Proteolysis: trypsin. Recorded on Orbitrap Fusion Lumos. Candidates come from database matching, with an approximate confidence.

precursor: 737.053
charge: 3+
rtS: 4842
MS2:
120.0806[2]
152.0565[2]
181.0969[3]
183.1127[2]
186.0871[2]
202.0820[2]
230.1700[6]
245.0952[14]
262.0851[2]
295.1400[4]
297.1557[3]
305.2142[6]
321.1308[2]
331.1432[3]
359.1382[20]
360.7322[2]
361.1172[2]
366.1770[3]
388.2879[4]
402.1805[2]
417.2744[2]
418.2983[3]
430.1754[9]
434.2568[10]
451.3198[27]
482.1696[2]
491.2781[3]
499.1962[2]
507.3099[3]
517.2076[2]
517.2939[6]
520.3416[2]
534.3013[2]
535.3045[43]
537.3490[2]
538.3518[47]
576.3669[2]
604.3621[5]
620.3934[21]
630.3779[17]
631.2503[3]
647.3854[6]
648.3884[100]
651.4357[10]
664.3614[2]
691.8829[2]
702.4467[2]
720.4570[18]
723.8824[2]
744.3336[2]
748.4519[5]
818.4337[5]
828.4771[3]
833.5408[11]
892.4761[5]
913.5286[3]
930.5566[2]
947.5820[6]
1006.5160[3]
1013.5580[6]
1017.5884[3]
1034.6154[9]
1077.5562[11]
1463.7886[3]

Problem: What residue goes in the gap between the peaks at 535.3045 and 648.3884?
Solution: The gap amounts to 113.0839; the matching residue is leucine or isoleucine (L/I) at residue mass 113.0841.

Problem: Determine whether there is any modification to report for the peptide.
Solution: Yes; a TMTpro tag on the N-terminus, oxidation on M5, phosphorylation on S11 and a TMTpro tag on K14.

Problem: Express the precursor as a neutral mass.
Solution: 2208.137 Da, found by subtracting 1.00728 from the m/z and multiplying the difference by 3.

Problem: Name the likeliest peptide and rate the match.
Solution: (+304.21)-ETIPM(+15.99)NASNLS(+79.97)LSK(+304.21), 99%

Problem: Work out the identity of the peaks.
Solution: b3 at 648.3884, y2 at 538.3518, b2 at 535.3045, y1 at 451.3198, a3 at 620.3934, internal-PM(+15.99)N at 359.1382, y4-H3PO4 at 720.4570, b3-H2O at 630.3779, internal-PM(+15.99) at 245.0952, y5-H3PO4 at 833.5408, b7 at 1077.5562, b1 at 434.2568, y3 at 651.4357, y7-H3PO4 at 1034.6154, internal-PM(+15.99)NA at 430.1754, tag ion at 305.2142, b2-H2O at 517.2939, b7-CH4SO at 1013.5580, y6-H3PO4 at 947.5820, b5 at 892.4761, y4 at 818.4337, b5-CH4SO at 828.4771, y11-H3PO4 at 1463.7886, b6 at 1006.5160, a2 at 507.3099, internal-PM(+15.99)NASN at 631.2503, y5-H3PO4 2+ at 417.2744, internal-PM(+15.99)NAS at 517.2076, internal-SN at 202.0820, y4-H3PO4 2+ at 360.7322, internal-M(+15.99)N at 262.0851, y2-H2O at 520.3416, internal-NA at 186.0871